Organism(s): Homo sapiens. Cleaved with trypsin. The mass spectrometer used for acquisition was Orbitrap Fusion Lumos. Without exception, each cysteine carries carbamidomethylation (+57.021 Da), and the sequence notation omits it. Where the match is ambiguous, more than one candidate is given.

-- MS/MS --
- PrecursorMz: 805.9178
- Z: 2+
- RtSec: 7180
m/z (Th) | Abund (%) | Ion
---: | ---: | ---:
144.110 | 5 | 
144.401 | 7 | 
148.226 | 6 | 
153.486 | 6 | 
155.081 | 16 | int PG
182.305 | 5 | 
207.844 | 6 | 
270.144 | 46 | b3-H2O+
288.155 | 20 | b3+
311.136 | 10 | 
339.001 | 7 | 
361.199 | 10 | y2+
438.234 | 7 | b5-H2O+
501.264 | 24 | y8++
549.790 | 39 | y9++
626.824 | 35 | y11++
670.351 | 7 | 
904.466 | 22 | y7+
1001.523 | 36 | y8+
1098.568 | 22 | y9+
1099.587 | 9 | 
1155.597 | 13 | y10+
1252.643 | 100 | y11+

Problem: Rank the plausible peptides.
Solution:
1) SSLAPGPPPFGLEWR (prob. 99%)

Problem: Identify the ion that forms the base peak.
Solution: m/z 1252.643 is labelled y11+, which refers to the last 11 residues (PGPPPFGLEWR), charge 1+.

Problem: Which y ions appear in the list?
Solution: y2, y7, y8, y9, y10 and y11.